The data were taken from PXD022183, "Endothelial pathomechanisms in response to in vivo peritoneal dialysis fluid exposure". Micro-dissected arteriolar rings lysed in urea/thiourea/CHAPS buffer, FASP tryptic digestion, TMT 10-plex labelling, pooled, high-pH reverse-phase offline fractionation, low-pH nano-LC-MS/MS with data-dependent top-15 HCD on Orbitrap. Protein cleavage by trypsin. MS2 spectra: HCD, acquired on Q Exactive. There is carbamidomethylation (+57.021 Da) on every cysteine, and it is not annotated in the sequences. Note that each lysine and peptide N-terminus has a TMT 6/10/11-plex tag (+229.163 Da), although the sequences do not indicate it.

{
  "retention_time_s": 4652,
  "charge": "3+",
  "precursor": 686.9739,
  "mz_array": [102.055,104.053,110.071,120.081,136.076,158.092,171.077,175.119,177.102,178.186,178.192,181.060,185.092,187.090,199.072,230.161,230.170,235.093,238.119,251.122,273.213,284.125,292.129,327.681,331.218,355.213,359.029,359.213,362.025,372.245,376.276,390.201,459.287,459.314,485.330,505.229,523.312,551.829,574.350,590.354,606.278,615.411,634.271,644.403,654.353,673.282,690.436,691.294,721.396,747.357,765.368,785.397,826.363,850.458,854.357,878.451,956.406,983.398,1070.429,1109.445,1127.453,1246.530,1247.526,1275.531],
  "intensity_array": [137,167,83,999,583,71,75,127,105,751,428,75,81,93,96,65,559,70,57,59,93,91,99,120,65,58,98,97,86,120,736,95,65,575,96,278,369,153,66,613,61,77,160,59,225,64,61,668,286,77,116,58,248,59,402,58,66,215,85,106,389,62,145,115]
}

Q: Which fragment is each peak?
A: imm E 102.055; imm M 104.053; imm F 120.081; imm Y 136.076; cleaved tag 230.170; int(SGF) 292.129; y3(2+) 327.681; y1 376.276; b1 390.201; y2-CH4SO 459.314; b2 505.229; y2 523.312; y3-CH4SO 590.354; a3 606.278; b3 634.271; y3 654.353; b4-H2O 673.282; b4 691.294; y4-CH4SO 721.396; y4 785.397; y12-H2O(2+) 826.363; b5 854.357; b6 983.398; b7 1070.429; b8-H2O 1109.445; b8 1127.453

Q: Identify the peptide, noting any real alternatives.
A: CDEGYESGFMMM[Oxidation]K
Confidence in the match: very high, 98%